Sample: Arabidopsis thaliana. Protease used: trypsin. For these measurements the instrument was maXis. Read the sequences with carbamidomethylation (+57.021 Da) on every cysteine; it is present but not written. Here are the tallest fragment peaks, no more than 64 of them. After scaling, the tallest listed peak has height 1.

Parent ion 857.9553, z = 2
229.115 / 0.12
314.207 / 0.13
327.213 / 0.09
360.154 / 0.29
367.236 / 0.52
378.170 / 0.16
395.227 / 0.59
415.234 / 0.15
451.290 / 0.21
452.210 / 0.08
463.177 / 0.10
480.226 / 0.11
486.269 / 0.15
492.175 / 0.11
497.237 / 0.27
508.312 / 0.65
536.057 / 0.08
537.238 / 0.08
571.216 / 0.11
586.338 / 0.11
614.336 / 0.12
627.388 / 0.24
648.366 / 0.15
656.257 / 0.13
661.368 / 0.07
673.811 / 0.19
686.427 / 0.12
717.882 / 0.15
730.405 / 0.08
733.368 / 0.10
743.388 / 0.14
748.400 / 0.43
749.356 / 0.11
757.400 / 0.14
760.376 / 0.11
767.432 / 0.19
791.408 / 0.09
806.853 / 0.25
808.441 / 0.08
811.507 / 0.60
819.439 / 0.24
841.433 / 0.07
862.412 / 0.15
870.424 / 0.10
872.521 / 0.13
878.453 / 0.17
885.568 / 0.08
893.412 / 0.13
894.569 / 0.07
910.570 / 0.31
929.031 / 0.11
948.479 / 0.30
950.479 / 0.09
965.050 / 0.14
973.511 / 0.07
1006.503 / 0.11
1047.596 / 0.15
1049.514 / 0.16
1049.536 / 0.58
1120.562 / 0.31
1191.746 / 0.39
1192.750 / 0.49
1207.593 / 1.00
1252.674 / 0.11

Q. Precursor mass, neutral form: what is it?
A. Taking the proton mass 1.00728 off the m/z and then multiplying by 2 gives 1713.896 Da.

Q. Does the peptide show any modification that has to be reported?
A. Yep: cyclisation to pyroglutamate on the N-terminus.

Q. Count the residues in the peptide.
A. Number of residues: 16.

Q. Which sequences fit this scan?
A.
1) [Gln->pyro-Glu]-QAVLLSATEASEMILR, probability 0.99

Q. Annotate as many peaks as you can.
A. {"LLS internal": 314.207, "b4": 395.227, "b5": 508.312, "b7-H2O": 648.366, "y5": 661.368, "y6": 748.400, "b8": 767.432, "y7": 819.439, "b9-H2O": 878.453, "y8": 948.479, "b10-NH3": 950.479, "y9": 1049.536, "y10": 1120.562, "y11": 1207.593}

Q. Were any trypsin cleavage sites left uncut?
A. Zero missed sites.

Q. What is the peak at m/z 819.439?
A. The signal at m/z 819.439 is annotated y7: the last 7 residues (ASEMILR), charge 1+.

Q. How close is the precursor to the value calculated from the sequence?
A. The m/z should be 857.9558 in theory, so the error is -0.6 ppm.

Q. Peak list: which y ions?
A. y5, y6, y7, y8, y9, y10 and y11.